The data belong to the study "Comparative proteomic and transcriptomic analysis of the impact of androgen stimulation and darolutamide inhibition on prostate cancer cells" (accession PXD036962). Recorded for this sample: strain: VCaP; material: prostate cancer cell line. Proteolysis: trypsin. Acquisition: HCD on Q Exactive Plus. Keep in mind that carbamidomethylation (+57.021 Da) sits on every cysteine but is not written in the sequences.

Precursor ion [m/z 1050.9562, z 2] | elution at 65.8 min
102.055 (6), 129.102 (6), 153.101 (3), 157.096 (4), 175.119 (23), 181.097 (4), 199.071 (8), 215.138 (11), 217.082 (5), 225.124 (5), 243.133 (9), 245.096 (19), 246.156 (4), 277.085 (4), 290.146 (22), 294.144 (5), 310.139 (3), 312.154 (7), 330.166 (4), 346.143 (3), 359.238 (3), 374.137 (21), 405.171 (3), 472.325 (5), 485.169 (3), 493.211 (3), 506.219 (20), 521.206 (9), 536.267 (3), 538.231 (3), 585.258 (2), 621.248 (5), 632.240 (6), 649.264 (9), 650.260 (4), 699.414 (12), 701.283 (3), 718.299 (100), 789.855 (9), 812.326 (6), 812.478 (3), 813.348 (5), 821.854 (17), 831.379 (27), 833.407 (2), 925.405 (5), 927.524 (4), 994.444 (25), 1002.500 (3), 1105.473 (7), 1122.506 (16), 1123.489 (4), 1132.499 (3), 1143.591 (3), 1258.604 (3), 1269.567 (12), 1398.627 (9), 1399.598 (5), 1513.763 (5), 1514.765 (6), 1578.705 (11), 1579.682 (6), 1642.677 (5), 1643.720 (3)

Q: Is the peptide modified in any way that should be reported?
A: Yes. To report: oxidation on M6.

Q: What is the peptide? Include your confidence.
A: ELSEPM(ox)EFQYLPDTDDR
Chance of being right: 0.99

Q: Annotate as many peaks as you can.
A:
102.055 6 a(1)
129.102 6 unknown
153.101 3 unknown
157.096 4 unknown
175.119 23 y(1)
181.097 4 unknown
199.071 8 internal SE-H2O
215.138 11 a(2)
217.082 5 internal SE
225.124 5 b(2)-H2O
243.133 9 b(2)
245.096 19 internal PM(ox)
246.156 4 unknown
277.085 4 internal M(ox)E
290.146 22 y(2)
294.144 5 unknown
310.139 3 unknown
312.154 7 b(3)-H2O
330.166 4 b(3)
346.143 3 unknown
359.238 3 unknown
374.137 21 internal EPM(ox)
405.171 3 y(3)
472.325 5 unknown
485.169 3 unknown
493.211 3 unknown
506.219 20 y(4)
521.206 9 internal PM(ox)EF
536.267 3 unknown
538.231 3 unknown
585.258 2 unknown
621.248 5 y(5)
632.240 6 unknown
649.264 9 internal PM(ox)EFQ
650.260 4 unknown
699.414 12 unknown
701.283 3 unknown
718.299 100 y(6)
789.855 9 y(13)-CH4SO²⁺
812.326 6 internal PM(ox)EFQY
812.478 3 unknown
813.348 5 y(13)-NH3²⁺
821.854 17 y(13)²⁺
831.379 27 y(7)
833.407 2 unknown
925.405 5 unknown
927.524 4 unknown
994.444 25 y(8)
1002.500 3 unknown
1105.473 7 y(9)-NH3
1122.506 16 y(9)
1123.489 4 unknown
1132.499 3 unknown
1143.591 3 unknown
1258.604 3 unknown
1269.567 12 y(10)
1398.627 9 y(11)
1399.598 5 unknown
1513.763 5 unknown
1514.765 6 unknown
1578.705 11 y(13)-CH4SO
1579.682 6 unknown
1642.677 5 unknown
1643.720 3 unknown

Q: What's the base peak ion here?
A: m/z 718.299 represents y(6), namely the last 6 residues (PDTDDR), charge 1+.

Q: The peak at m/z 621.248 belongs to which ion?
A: Peak m/z 621.248 -> y(5): the last 5 residues (DTDDR), charge 1+.